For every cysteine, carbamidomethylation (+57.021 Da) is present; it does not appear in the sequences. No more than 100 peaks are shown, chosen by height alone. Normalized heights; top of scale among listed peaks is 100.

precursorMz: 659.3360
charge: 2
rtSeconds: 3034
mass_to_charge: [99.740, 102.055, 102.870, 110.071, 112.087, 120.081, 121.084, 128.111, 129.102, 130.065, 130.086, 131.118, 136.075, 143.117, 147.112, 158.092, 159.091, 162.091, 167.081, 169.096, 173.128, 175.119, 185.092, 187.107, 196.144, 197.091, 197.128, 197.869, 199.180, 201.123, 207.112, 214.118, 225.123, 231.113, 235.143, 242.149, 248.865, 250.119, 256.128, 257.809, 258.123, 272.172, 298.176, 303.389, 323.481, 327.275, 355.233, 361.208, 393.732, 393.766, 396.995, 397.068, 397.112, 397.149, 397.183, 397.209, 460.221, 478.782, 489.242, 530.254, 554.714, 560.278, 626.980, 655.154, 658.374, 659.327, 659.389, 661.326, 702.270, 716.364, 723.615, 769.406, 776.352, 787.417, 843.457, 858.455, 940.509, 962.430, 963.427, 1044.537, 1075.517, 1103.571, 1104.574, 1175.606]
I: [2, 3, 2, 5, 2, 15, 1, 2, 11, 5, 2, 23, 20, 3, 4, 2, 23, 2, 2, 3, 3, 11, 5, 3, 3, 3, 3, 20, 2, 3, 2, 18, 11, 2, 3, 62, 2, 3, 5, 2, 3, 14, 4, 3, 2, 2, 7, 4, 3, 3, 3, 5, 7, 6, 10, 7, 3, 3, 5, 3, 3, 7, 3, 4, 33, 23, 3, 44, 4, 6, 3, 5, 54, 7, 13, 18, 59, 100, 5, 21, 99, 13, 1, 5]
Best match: IQIWDTAGQER via the M+1 peak
Confidence: very likely, 90%
Formula: C57H89N17O19
Calculated monoisotopic mass: 1315.6521 Da
Intensity explained: 47%
Bond coverage: 7 of 10
Observed mass: 1316.657 Da (M+1 peak)
Order not fixed by the main ion series: I1-Q2, G8-E10
Fragment annotation:
102.055 → immonium E
112.087 → immonium R-NH3
158.092 → y1-NH3+
159.091 → immonium W
175.119 → y1+
225.123 → b2-NH3+
242.149 → b2+
355.233 → b3+
489.242 → y4+
560.278 → y5+
661.326 → y6+
776.352 → y7+
962.430 → y8+
963.427 → y8+ 13C
1075.517 → y9+

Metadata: organism=Schistosoma mansoni. The sample: material: esophageal fragment of adult worm; time: adult, 45 days after mouse infection. Digestion enzyme: trypsin. The mass spectrometer used for acquisition was Q Exactive HF.